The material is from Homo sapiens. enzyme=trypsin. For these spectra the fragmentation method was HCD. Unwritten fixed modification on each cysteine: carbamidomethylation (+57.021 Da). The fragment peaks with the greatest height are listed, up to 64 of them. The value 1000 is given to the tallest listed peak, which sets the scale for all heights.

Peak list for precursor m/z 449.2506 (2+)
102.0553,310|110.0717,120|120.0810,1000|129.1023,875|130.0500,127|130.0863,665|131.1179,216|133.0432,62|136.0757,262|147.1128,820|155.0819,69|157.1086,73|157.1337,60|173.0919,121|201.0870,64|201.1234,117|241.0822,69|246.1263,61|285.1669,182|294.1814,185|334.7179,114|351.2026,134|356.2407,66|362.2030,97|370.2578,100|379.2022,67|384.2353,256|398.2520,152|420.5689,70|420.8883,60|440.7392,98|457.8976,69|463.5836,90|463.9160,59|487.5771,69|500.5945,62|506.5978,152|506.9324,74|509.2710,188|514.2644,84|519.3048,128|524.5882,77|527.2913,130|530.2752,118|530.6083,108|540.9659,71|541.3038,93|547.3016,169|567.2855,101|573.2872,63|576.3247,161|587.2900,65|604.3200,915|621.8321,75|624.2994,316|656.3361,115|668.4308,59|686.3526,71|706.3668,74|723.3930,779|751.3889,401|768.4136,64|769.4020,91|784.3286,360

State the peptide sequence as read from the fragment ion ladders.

Converting the precursor at m/z 449.2506 (2+) to neutral mass gives 896.487 Da.

Stepping through the y ions from the C-terminus, beginning from water plus a proton (19.018):
y1 147.1128: +128.0950 = K
y2 294.1814: +147.0686 = F
y3 351.2026: +57.0212 = G
y4 514.2644: +163.0618 = Y
Spacing between the final y ion and MH+: 383.23 = an unassigned stretch

b ladder (N-terminus first), start = proton (1.007):
b? 285.1669: +284.1596 = a gap that fits Q + R (order open)
b? 384.2353: +99.0684 = V
b? 547.3016: +163.0663 = Y
b? 604.3200: +57.0184 = G
b? 751.3889: +147.0689 = F
How far from the last b ion to MH+ minus water? 128.09 = K

So far the sequence reads {284.1596}VYGFK, with masses in place of the unread parts.

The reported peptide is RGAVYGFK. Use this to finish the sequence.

RGA weighs 284.160, for the gap of 284.1596.
Calculated mass 896.487 Da; observed 896.487 Da.

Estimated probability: 99%
Explained peaks:
120.0810 → Imm-F
129.1023 → y1-H2O+
130.0863 → y1-NH3+
136.0757 → Imm-Y
147.1128 → y1+
285.1669 → b3+
294.1814 → y2+
351.2026 → y3+
356.2407 → a4+
384.2353 → b4+
440.7392 → p-NH3++
514.2644 → y4+
519.3048 → a5+
530.2752 → b5-NH3+
547.3016 → b5+
576.3247 → a6+
587.2900 → b6-NH3+
604.3200 → b6+
723.3930 → a7+
751.3889 → b7+